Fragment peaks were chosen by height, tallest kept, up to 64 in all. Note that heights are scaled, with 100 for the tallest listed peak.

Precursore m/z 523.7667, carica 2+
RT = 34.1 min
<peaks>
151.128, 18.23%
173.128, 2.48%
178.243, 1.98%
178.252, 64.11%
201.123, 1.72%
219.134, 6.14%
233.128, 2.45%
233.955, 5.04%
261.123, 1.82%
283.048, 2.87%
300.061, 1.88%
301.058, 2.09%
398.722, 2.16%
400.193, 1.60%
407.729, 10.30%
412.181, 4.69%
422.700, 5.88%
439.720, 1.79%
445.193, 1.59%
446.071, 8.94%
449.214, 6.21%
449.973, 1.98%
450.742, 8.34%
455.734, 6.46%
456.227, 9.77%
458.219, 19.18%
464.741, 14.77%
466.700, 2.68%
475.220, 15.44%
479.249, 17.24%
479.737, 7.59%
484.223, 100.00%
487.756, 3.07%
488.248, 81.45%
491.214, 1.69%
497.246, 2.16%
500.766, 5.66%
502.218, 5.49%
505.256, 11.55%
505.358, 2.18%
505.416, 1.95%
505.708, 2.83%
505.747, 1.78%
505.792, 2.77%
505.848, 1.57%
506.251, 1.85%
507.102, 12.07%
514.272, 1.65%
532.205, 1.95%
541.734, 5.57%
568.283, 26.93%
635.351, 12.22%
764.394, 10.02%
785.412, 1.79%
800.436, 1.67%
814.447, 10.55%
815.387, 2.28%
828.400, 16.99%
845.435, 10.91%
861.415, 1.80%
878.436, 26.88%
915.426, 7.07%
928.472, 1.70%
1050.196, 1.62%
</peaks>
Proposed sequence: APNERPYSL
Probability: 0.99
PTMs: none; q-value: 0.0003; Order not fixed by the main ion series: P6-Y7
What each peak is: {"201.123": "y2-H2O", "219.134": "y2", "400.193": "internal NER", "412.181": "b4", "439.720": "y7++", "449.214": "b8-H2O++", "458.219": "b8++", "479.249": "y4", "479.737": "y8-NH3++", "488.248": "y8++", "497.246": "internal PNER", "568.283": "b5", "635.351": "y5", "764.394": "y6", "828.400": "b7", "861.415": "y7-NH3", "878.436": "y7", "915.426": "b8"}

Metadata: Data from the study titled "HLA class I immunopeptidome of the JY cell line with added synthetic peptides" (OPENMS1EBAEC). Species of origin: Homo sapiens. Experimental condition: strain: JY cell line. These peptides were analyzed without prior protease digestion. Fragmentation type: CID.